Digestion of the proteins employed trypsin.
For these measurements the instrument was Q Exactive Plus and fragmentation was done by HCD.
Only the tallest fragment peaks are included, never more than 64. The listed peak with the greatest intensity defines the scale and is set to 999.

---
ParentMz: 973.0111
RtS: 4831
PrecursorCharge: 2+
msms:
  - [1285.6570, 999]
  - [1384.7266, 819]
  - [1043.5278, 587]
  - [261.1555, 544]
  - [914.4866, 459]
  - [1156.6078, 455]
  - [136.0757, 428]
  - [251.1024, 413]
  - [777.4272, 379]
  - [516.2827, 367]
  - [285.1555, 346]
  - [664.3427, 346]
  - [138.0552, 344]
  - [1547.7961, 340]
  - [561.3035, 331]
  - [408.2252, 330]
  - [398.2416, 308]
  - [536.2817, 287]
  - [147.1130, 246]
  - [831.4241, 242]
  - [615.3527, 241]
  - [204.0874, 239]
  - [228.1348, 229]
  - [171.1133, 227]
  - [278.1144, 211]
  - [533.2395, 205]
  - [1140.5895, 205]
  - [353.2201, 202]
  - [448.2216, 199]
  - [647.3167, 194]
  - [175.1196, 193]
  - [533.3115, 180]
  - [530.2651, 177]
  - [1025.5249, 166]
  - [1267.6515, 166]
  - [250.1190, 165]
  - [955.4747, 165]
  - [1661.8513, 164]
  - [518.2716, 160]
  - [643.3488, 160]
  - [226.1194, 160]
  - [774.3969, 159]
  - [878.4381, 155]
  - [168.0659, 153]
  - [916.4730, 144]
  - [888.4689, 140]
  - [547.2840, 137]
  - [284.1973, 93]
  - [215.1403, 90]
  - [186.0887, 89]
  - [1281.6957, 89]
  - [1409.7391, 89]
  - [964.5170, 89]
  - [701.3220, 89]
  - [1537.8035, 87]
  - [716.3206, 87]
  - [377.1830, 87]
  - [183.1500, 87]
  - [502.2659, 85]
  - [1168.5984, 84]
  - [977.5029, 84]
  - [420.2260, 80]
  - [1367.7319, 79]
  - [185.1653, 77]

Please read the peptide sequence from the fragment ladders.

The precursor ion (m/z 973.0111, charge 2+) has a neutral mass of 1944.008 Da.

Stepping through the y ions from the C-terminus, beginning from water plus a proton (19.018):
y1 147.1130: +128.0952 = K
y2 261.1555: +114.0425 = N
y3 408.2252: +147.0697 = F
y4 536.2817: +128.0565 = Q
y5 664.3427: +128.0610 = Q
y6 777.4272: +113.0845 = L/I
y7 914.4866: +137.0594 = H
y8 1043.5278: +129.0412 = E
y9 1156.6078: +113.0800 = L/I
y10 1285.6570: +129.0492 = E
y11 1384.7266: +99.0696 = V
y12 1547.7961: +163.0695 = Y
End of the y ladder to MH+: 397.22 = an unassigned stretch

With a proton (1.007) as the starting point, the b ladder from the N-terminus reads:
b2 171.1133: +170.1060 = a gap consistent with A + V, or G + L/I
b3 284.1973: +113.0840 = L/I
b4 398.2416: +114.0443 = N
b5 561.3035: +163.0619 = Y
b? 1168.5984: +607.2949 = an unassigned stretch
b? 1281.6957: +113.0973 = L/I
b? 1409.7391: +128.0434 = Q
b? 1537.8035: +128.0644 = Q
Delta mass, final b ion to full peptide (MH+ minus water): 389.20 = an unassigned stretch

From these steps alone: [gap 170.1060]LNYVELEHLQQFNK. Leu and Ile weigh the same, so both are written L.

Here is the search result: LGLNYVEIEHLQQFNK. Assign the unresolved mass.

LG weighs 170.106, for the gap of 170.1060.
Calculated mass 1944.011 Da; observed 1944.008 Da.

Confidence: 0.99
Matched peaks:
147.1130 → y1
261.1555 → y2
408.2252 → y3
536.2817 → y4
664.3427 → y5
777.4272 → y6
914.4866 → y7
1043.5278 → y8
1156.6078 → y9
1285.6570 → y10
1384.7266 → y11
1547.7961 → y12
774.3969 → y12^2
831.4241 → y13^2
916.4730 → y15^2
171.1133 → b2
284.1973 → b3
398.2416 → b4
561.3035 → b5
1168.5984 → b10
1281.6957 → b11
1409.7391 → b12
1537.8035 → b13
518.2716 → y4-H2O
647.3167 → y5-NH3
1025.5249 → y8-H2O
1267.6515 → y10-H2O
643.3488 → b6-NH3
533.3115 → a5
228.1348 → int(LN)
250.1190 → int(NY-CO)
278.1144 → int(NY)
285.1555 → int(GLN)
377.1830 → int(NYV)
448.2216 → int(GLNY)
136.0757 → Imm-Y